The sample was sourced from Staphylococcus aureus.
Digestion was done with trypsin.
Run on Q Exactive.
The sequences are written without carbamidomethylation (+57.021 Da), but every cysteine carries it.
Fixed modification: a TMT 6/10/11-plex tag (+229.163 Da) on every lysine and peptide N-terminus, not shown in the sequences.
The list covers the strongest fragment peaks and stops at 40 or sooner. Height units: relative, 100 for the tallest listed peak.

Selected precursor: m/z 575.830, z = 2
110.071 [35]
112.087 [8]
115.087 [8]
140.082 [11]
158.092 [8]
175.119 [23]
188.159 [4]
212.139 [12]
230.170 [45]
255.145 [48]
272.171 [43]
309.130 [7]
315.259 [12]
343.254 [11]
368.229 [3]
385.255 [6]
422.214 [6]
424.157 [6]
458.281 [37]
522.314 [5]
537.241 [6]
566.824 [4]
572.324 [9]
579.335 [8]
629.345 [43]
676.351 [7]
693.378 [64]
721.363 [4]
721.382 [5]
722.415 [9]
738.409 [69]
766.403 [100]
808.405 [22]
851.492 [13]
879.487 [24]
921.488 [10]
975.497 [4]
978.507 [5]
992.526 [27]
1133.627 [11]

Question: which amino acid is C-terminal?
It is arginine (R).

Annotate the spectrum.
175.12 y1
272.17 y2
385.26 y3
522.31 y4
579.34 y5
693.38 y6
808.41 y7
343.25 b1
458.28 b2
572.32 b3
629.35 b4
766.40 b5
879.49 b6
158.09 y1-NH3
255.15 y2-NH3
368.23 y3-NH3
676.35 y6-NH3
315.26 a1
738.41 a5
851.49 a6
566.82 precursor-H2O++
309.13 internal NGH
422.21 internal NGHI
424.16 internal DNGH
110.07 imm(H)
112.09 imm(R-NH3)
230.17 intact tag

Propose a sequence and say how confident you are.
IDNGHIPR [high]

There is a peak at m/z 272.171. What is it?
Ion y2 is the peak at m/z 272.171: the last 2 residues (PR), charge 1+.

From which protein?
Aminodeoxychorismate lyase (EIH03_06400, A0AB37XVL4), residues 9 to 16; it is shared, with other genes numbering 13.

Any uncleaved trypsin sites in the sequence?
The peptide contains none.